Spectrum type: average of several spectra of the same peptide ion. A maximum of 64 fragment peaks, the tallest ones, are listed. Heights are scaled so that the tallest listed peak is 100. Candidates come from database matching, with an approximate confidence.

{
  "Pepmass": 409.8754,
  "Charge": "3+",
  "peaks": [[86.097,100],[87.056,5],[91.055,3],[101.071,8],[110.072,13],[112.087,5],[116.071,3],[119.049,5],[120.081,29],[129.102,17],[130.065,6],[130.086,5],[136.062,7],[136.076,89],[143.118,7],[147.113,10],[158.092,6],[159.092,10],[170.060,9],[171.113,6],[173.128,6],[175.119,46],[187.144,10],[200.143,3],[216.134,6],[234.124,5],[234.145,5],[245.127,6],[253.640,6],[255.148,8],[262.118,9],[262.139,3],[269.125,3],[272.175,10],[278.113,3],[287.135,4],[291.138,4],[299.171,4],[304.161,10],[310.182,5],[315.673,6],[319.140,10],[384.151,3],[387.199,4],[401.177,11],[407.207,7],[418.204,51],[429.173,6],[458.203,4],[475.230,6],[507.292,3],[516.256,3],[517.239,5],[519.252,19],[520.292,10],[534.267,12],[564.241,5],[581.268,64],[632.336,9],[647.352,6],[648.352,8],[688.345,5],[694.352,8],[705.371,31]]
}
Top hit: SKNFGLYNER
How sure: almost certain
PTMs: none
Explained intensity: 64%
Backbone bonds with an ion: 6 of 9
Taxon: Escherichia coli
Order not fixed by the main ion series: S1-K2, N3-G5
Ions assigned: 86.097 (L/I immonium), 136.076 (Y immonium), 581.268 (y4), 418.204 (y3), 175.119 (y1), 120.081 (F immonium), 534.267 (b5), 401.177 (y3-NH3), 304.161 (y2), 319.140 (internal NFG), 262.118 (internal NF), 694.352 (y5), 143.118 (internal GL-CO), 158.092 (y1-NH3), 216.134 (b2), 171.113 (internal GL), 647.352 (b6), 564.241 (y4-NH3), 87.056 (N immonium), 517.239 (b5-NH3), 234.124 (internal NF-CO), 112.087 (R-NH3 immonium), 291.138 (y4(2+)), 287.135 (y2-NH3), 516.256 (b5-H2O), 278.113 (internal YN)

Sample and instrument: Species: Escherichia coli. Method used for fragmentation: HCD.